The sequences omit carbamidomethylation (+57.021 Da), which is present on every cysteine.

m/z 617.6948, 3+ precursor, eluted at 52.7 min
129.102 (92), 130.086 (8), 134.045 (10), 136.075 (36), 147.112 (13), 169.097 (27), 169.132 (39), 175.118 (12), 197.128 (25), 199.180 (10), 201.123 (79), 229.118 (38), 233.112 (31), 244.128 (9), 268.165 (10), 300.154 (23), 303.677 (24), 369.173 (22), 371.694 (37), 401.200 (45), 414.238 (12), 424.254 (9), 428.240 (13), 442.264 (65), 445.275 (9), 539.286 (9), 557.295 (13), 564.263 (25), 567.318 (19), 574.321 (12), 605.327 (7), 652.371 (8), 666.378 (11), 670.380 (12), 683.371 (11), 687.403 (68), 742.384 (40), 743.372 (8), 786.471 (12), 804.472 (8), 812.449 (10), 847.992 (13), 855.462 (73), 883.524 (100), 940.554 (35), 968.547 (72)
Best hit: (carb)-ISNIRDLLPVLEQVAK
Match confidence: 0.85
Mods: carbamylation on the N-terminus | Chemical formula: C82H143N23O25 | Calculated mass: 1850.0625 Da | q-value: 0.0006 | Neutral mass: 1850.063 Da | Stretches of unproven order: N3-D6, Q13-A15
Fragment ions:
147.112  y1+
445.275  y4+
574.321  y5+
687.403  y6+
786.471  y7+
883.524  y8+
442.264  y8++
804.472  y14++
847.992  y15++
244.128  b2+
742.384  b6+
371.694  b6++
855.462  b7+
428.240  b7++
968.547  b8+
130.086  y1-NH3+
201.123  y2-NH3+
557.295  y5-NH3+
670.380  y6-NH3+
129.102  a1+
940.554  a8+
169.132  int. PV-CO
197.128  int. PV
229.118  int. DL
666.378  int. PVLEQV

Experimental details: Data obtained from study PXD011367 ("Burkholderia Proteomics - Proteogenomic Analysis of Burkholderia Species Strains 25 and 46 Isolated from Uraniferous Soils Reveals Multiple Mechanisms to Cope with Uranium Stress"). Sampled organism(s): Burkholderia sp. H5.7(2011). Recorded for this sample: strain: SRS-46; genome: SAMN08567954; material: cells; treatment: uranyl nitrate; dose: 1000 µM uranium; time: 1 day; medium: 4 M medium with 0.04% yeast extract. Proteolytic enzyme: trypsin. Spectrometer: Q Exactive.